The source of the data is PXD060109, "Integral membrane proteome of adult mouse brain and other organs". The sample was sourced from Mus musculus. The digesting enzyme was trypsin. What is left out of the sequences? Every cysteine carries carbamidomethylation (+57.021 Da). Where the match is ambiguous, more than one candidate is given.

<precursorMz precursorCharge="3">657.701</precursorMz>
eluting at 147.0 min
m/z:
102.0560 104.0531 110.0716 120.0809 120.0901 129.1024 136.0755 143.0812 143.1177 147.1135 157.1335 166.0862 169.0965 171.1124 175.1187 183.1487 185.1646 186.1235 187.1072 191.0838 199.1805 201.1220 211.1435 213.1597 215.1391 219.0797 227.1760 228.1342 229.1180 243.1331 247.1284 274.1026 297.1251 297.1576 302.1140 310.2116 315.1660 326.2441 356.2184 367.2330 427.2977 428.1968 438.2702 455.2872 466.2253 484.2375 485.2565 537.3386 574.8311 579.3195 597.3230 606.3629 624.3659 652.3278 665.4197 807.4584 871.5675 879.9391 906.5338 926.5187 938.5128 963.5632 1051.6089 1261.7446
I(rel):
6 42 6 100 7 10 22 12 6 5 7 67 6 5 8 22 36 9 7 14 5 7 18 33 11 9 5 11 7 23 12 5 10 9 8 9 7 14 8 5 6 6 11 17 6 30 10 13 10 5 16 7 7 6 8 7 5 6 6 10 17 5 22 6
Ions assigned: y1 +F = 166.09, y2 +M = 297.13, b2 +VI = 213.16, b3 +L = 326.24, b4 +E = 455.29, b6 +PL = 665.42, b9 +TGD = 938.51, b10 +L = 1051.61, b12 +PI = 1261.74, a2 = 185.16, int. AV-CO = 143.12, int. VS-H2O = 169.10, int. AV = 171.11, int. PL-CO = 183.15, int. VS = 187.11, int. SM-CO = 191.08, int. IL-CO = 199.18, int. DL-CO = 201.12, int. PL = 211.14, int. LT = 215.14, int. SM = 219.08, int. IL = 227.18, int. VGA = 228.13, int. DL = 229.12, int. LE = 243.13, int. TGD = 274.10, int. PIV = 310.21, int. GAVS = 315.17, int. ILE = 356.22, int. PIVG = 367.23, int. PIVGA = 438.27, int. PLTGD = 484.24, int. PIVGAV = 537.34, int. PLTGDL = 597.32, imm. E = 102.06, imm. M = 104.05, imm. F = 120.08
Candidate: VILEPLTGDLPIVGAVSMF
Conf.: very high
Molecular formula: C92H151N19O26S
Protein's organism: Mus musculus
Precursor neutral mass: 1970.081 Da
Peptide ends: one end was not made by the enzyme
Order not shown by the fragments: V1-I2, P5-L6, T7-D9, P11-I12, V13-S17